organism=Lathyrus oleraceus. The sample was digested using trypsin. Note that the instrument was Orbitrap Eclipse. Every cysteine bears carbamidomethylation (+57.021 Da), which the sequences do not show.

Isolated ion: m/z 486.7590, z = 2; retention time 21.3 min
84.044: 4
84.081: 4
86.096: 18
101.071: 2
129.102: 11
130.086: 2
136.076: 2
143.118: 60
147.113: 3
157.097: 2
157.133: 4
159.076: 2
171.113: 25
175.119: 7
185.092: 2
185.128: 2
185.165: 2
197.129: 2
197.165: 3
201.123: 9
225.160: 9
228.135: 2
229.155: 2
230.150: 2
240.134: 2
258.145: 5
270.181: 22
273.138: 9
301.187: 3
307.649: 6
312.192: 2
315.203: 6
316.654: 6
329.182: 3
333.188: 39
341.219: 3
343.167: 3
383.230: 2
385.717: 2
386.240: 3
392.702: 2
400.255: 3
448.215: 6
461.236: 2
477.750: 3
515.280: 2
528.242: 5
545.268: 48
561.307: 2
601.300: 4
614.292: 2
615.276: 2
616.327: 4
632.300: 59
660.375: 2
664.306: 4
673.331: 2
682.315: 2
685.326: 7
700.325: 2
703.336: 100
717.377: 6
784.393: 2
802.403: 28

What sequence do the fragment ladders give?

Since the precursor at m/z 486.7590 has charge 2+, its neutral mass is 971.503 Da.

y ladder as read from the C-terminus, with water plus a proton (19.018) as the base:
y1 175.119: +156.101 = R
y3 333.188: +158.069 = a gap that may be A + S, or G + T (this step gives no order)
y4 448.215: +115.027 = D
y5 545.268: +97.053 = P
y6 632.300: +87.032 = S
y7 703.336: +71.036 = A
y8 802.403: +99.067 = V
What is left from the last y ion to MH+: 170.11 = a gap that may be A + V, or G + L/I (this step gives no order)

We read the b series from the N-terminus, starting from a proton (1.007):
b2 171.113: +170.106 = a gap that may be A + V, or G + L/I (this step gives no order)
b3 270.181: +99.068 = V
b4 341.219: +71.038 = A

From these steps alone: [170.106]VASPD[158.069]R.

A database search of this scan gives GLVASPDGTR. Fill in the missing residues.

170.106: GL, 170.106 by calculation
158.069: GT, 158.069 by calculation
Whole peptide: calculated 971.504 Da, measured 971.503.

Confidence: 99%
Fragment ions:
immonium L/I: 86.10
a2: 143.12
int SP-CO: 157.10
int AS: 159.08
b2: 171.11
y1: 175.12
int SP: 185.09
int VAS-H2O: 240.13
int VAS: 258.15
b3: 270.18
y5++: 273.14
y6-H2O++: 307.65
y6++: 316.65
y3: 333.19
b4: 341.22
y7-H2O++: 343.17
y8-H2O++: 392.70
y4: 448.22
prec-H2O++: 477.75
y5-NH3: 528.24
y5: 545.27
y6-H2O: 614.29
y6-NH3: 615.28
y6: 632.30
y7-H2O: 685.33
y7: 703.34
y8-H2O: 784.39
y8: 802.40